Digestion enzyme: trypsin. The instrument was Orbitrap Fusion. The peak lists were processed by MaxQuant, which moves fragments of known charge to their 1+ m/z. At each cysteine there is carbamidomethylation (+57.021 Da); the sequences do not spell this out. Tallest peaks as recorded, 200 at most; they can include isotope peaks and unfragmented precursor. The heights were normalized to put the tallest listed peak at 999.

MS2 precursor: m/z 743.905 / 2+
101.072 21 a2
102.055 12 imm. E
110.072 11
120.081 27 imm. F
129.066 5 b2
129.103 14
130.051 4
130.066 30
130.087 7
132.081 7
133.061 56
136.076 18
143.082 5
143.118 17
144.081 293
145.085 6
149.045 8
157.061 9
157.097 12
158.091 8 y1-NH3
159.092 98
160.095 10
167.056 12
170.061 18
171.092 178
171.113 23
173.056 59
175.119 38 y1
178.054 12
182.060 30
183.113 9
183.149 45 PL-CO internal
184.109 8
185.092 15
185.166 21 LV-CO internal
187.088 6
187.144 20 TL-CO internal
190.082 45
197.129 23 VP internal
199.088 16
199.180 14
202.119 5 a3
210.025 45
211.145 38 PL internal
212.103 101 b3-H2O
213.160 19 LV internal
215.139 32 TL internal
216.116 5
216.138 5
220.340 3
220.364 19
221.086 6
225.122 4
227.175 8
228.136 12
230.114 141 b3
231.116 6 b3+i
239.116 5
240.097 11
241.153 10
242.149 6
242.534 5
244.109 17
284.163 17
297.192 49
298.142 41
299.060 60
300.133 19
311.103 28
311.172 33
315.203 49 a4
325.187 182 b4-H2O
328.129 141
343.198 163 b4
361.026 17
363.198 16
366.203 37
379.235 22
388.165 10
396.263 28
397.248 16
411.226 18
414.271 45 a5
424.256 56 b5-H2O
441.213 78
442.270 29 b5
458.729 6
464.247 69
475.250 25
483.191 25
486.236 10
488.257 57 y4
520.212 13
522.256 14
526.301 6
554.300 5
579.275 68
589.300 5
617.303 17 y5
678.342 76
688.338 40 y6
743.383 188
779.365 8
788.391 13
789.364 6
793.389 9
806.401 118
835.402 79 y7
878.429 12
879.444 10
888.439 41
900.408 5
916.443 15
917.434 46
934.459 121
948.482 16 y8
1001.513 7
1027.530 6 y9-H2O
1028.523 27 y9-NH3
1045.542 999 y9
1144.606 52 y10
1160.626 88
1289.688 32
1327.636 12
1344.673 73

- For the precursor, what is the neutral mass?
  In daltons, 1485.795, from (m/z − 1.00728) × 2.

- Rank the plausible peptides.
  GATLVPLFAEGQQR, confident

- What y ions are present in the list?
  y1, y4, y5, y6, y7, y8, y9 and y10.

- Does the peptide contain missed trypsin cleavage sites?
  None present.